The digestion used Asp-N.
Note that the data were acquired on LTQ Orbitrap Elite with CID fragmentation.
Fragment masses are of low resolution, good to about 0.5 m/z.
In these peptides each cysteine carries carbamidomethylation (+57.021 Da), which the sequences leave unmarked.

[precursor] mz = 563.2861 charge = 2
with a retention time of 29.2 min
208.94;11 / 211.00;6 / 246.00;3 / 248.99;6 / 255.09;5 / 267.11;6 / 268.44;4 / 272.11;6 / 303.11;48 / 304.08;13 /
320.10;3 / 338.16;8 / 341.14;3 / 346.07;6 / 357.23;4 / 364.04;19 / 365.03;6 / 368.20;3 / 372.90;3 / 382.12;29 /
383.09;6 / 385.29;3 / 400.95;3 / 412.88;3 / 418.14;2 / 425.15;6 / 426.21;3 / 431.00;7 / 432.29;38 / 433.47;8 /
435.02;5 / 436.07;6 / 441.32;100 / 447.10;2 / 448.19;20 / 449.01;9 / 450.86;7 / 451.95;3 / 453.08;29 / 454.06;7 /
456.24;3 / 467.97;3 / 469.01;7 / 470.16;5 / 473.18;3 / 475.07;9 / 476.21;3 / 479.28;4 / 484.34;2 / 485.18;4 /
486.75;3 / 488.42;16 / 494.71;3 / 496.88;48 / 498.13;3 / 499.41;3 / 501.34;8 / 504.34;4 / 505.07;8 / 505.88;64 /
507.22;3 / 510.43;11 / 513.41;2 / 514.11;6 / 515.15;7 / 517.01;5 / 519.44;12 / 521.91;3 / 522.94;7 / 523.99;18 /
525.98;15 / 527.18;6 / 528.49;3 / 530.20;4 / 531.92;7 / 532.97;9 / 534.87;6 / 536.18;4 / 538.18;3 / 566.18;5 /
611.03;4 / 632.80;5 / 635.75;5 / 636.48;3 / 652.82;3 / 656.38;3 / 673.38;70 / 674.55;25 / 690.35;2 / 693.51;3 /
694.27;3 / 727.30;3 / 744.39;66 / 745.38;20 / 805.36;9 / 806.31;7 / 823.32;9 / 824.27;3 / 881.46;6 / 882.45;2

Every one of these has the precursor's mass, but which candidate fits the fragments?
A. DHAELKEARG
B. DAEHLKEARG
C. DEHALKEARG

C fits best.

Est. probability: 99%
Explained peaks:
303.11	y(3)
432.29	y(4)
673.38	y(6)
744.39	y(7)
881.46	y(8)
441.32	y(8)^2+
505.88	y(9)^2+
382.12	b(3)
453.08	b(4)
566.18	b(5)
694.27	b(6)
823.32	b(7)
525.98	b(9)^2+
656.38	y(6)-NH3
496.88	y(9)-H2O^2+
364.04	b(3)-H2O
805.36	b(7)-H2O
425.15	a(4)
365.03	b(3)-H2O M+1
383.09	b(3) M+1
433.47	y(4) M+1
454.06	b(4) M+1
674.55	y(6) M+1
745.38	y(7) M+1
824.27	b(7) M+1
882.45	y(8) M+1